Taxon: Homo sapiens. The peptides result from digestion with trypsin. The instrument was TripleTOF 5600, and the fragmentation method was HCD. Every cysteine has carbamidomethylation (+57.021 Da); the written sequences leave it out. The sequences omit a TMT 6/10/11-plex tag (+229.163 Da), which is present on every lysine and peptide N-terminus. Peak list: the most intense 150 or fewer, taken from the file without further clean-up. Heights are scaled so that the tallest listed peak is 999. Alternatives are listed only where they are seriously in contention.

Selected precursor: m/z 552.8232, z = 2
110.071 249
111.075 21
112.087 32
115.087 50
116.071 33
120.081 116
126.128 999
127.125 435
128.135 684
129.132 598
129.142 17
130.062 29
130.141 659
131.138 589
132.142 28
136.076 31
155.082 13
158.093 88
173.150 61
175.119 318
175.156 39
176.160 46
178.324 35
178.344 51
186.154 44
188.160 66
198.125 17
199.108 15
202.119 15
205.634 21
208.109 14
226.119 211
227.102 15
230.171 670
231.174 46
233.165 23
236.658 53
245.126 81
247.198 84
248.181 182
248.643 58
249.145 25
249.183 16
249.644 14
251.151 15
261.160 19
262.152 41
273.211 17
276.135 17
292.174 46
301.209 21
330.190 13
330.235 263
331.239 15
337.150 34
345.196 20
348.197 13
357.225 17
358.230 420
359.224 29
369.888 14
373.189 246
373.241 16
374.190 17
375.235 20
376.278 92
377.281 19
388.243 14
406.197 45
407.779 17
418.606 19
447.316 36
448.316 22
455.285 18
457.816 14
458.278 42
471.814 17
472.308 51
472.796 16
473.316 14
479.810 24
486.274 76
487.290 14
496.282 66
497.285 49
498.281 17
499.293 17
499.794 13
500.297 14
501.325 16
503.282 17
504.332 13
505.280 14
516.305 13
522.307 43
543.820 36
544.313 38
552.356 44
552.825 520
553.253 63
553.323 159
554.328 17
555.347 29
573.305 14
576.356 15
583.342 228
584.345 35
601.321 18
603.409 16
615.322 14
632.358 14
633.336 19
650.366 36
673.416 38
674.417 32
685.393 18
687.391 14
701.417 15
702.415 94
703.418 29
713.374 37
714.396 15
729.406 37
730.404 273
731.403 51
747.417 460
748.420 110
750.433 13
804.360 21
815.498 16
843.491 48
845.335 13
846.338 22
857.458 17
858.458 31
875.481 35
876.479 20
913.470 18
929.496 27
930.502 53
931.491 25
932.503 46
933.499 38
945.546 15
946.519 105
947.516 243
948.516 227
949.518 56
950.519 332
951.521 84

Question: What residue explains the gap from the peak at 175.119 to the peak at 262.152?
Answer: The step is 87.033; serine (S) has residue mass 87.032 and matches it.

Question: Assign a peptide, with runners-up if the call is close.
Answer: QPQFISR
Probability correct: 99%

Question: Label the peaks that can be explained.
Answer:
126.128 reporter
128.135 reporter
230.171 whole tag
130.141 reporter
129.132 reporter
131.138 reporter
552.825 precursor^2
747.417 y6
127.125 reporter
358.230 b1
175.119 y1
730.404 b4
330.235 a1
373.189 internal-PQF
583.342 b3
553.323 precursor^2 M+1
120.081 imm(F)
748.420 y6 M+1
702.415 a4
158.093 y1-17
245.126 y2-17
486.274 internal-PQFI
731.403 b4 M+1
843.491 b5
231.174 whole tag M+1
522.307 y4
262.152 y2
544.313 precursor-17^2
729.406 y6-18
713.374 b4-17
543.820 precursor-18^2
650.366 y5
584.345 b3 M+1
112.087 imm(R-17)
703.418 a4 M+1
555.347 a3
132.142 reporter M+1
375.235 y3
633.336 y5-17
455.285 b2
357.225 y3-18
129.142 reporter
374.190 internal-PQF M+1
815.498 a5
331.239 a1 M+1
505.280 y4-17
573.305 internal-PQFIS
632.358 y5-18

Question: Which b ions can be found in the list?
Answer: b1, b2, b3, b4 and b5.

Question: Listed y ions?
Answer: y1, y2, y3, y4, y5 and y6.